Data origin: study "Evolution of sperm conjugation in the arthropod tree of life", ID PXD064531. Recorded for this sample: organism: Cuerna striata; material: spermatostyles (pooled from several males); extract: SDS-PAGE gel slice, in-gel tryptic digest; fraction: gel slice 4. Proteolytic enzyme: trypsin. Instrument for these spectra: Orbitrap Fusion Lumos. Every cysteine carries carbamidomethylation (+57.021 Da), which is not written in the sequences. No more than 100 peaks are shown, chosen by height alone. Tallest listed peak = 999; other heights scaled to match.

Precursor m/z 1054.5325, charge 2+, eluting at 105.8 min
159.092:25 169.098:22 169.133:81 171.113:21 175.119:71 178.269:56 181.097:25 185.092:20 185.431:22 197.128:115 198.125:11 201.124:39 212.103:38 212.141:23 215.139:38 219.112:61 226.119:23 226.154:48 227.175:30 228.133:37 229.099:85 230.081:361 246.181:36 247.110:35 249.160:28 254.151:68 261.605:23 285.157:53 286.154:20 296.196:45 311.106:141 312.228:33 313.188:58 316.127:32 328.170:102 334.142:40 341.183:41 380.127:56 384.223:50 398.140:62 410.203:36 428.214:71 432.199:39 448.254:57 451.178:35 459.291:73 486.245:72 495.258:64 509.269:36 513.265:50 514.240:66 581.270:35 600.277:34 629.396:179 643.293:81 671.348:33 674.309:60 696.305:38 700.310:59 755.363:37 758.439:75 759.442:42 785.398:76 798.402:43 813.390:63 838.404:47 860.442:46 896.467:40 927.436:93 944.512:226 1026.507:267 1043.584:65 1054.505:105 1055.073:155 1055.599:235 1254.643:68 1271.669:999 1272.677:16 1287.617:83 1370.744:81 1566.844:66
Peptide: YM[Oxidation]SSGPVVPMVWEGLNVVK
Estimated confidence: 99%
Modified residues: oxidation on M2 | Monoisotopic mass: 2107.0482 Da | Precursor error: +1.1 ppm | Bonds covered: 11 of 18 | Source protein: Nucleoside diphosphate kinase (g.6984, A0A1B6FKS2) | Residues the ladder does not order: Y1-M2, S4-G5, P6-V7, P9-M10, G14-L15, N16-V17, V18-K19
Matched peaks: 246.181: y2, 459.291: y4, 629.396: y6, 758.439: y7, 944.512: y8, 1043.584: y9, 1271.669: y11, 1370.744: y12, 1566.844: y14, 311.106: b2, 398.140: b3, 1254.643: y11-NH3, 380.127: b3-H2O, 674.309: b7-CH4SO, 254.151: internal GPV, 285.157: internal GLN, 296.196: internal PVV, 313.188: internal NVV, 328.170: internal VPM, 341.183: internal SGPV, 384.223: internal GLNV, 643.293: internal PMVWE, 700.310: internal PMVWEG, 159.092: imm W, 759.442: y7 isotope, 1272.677: y11 isotope